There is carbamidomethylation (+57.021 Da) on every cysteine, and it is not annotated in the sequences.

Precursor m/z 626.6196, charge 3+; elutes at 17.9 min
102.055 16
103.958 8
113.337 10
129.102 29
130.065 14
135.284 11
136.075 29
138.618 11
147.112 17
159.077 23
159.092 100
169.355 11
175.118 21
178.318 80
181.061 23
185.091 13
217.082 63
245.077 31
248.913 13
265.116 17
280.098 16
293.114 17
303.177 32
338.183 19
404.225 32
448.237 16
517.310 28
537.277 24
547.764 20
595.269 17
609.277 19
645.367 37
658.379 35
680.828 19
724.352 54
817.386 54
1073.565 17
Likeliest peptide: DEWSATDGKDDPIEATK
Confidence: 90%
Mods: none; Calculated monoisotopic mass: 1876.8327 Da; Precursor mass error: +2.3 ppm; Matched intensity: 50%; Bonds covered: 7 of 16; Neutral mass: 1876.837 Da; Stretches of unproven order: D1-E2, A5-D7, G8-D11, P12-I13, E14-T16
Ions assigned:
- 102.055: E immonium
- 129.102: y1-H2O
- 147.112: y1
- 159.077: internal SA
- 159.092: W immonium
- 217.082: a2
- 245.077: b2
- 448.237: y4
- 537.277: y10 2+
- 658.379: y6
- 680.828: y13 2+
- 724.352: y14 2+
- 817.386: y15 2+
- 1073.565: y10

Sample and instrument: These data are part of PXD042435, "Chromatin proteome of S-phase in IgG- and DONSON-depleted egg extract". The analysed material came from Xenopus laevis. The sample: material: egg extract replicating chromatin; fraction: band 05. Proteins were cut into peptides with trypsin. Recorded on Orbitrap Fusion Lumos.